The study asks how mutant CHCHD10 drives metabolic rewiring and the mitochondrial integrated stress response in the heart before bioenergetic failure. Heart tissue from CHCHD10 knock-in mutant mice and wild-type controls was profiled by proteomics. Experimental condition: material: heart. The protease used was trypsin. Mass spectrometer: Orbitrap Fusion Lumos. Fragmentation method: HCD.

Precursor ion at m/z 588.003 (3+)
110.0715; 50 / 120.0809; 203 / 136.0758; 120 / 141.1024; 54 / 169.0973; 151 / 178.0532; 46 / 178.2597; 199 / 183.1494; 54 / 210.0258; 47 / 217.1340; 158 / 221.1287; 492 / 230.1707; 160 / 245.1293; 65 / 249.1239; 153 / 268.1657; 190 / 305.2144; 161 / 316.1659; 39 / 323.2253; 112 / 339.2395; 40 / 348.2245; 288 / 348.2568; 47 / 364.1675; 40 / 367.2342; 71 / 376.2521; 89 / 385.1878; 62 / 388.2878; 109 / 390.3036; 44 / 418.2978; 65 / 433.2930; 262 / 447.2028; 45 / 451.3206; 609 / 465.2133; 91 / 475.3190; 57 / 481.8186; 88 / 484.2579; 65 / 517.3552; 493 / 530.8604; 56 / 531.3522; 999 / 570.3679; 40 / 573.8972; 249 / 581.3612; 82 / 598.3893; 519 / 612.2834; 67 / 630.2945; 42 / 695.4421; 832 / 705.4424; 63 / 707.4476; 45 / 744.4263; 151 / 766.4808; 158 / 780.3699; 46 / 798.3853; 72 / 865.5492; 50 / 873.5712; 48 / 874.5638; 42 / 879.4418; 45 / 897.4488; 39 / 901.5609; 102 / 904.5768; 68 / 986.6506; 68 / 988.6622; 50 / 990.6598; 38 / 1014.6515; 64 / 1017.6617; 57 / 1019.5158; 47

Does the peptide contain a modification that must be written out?
Affirmative: a TMTpro tag on K13.

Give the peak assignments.
ion	m/z
y(1)	451.3206
y(2)	598.3893
y(3)	695.4421
y(3)^2	348.2245
y(4)	766.4808
y(5)	865.5492
b(2)	249.1239
b(5)	630.2945
b(7)	798.3853
b(8)	897.4488
y(2)-NH3	581.3612
b(4)-H2O	465.2133
b(5)-H2O	612.2834
b(7)-H2O	780.3699
b(8)-H2O	879.4418
a(2)	221.1287
int PA-CO	141.1024
int PA	169.0973
int FP-CO	217.1340
int FP	245.1293
int PAV	268.1657
int FPA	316.1659
int PAVV	367.2342
imm. F	120.0809
whole tag	305.2144

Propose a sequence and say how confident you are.
TFFSFPAVVAPFK(tmtpro)
Confidence: confident
Could also be: n/a

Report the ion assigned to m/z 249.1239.
The annotation at m/z 249.1239 is b(2), which stands for the first 2 residues (TF), charge 1+.

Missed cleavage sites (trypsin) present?
None were missed.